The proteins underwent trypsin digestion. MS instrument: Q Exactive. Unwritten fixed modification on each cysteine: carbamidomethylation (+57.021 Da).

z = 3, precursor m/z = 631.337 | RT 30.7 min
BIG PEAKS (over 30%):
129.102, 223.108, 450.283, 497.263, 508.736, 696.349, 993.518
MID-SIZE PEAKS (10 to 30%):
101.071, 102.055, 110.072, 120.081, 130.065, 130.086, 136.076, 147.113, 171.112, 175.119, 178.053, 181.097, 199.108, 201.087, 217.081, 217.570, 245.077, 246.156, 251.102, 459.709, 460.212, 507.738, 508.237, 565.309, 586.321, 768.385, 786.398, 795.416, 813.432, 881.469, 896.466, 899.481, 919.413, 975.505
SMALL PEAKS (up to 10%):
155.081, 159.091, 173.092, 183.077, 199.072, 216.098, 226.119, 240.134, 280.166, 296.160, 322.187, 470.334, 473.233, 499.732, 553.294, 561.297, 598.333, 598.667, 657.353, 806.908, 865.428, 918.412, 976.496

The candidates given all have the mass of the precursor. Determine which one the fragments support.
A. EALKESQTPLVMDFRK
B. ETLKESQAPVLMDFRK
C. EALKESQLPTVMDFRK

Answer: C
Matched b and y ion counts: 7 for A, 4 for B and 11 for C.

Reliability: 0.99
Peaks accounted for: 147.11 (y(1)), 450.28 (y(3)), 565.31 (y(4)), 696.35 (y(5)), 795.42 (y(6)), 896.47 (y(7)), 993.52 (y(8)), 497.26 (y(8) 2+), 201.09 (b(2)), 786.40 (b(7)), 899.48 (b(8)), 129.10 (y(1)-H2O), 130.09 (y(1)-NH3), 975.51 (y(8)-H2O), 976.50 (y(8)-NH3), 183.08 (b(2)-H2O), 296.16 (b(3)-H2O), 553.29 (b(5)-H2O), 768.39 (b(7)-H2O), 881.47 (b(8)-H2O), 102.06 (a(1)), 173.09 (a(2)), 171.11 (PT-CO internal), 181.10 (PT-H2O internal), 199.07 (ES-H2O internal), 199.11 (PT internal), 216.10 (SQ internal), 217.08 (ES internal), 473.23 (KESQ internal), 101.07 (Q immonium), 120.08 (F immonium)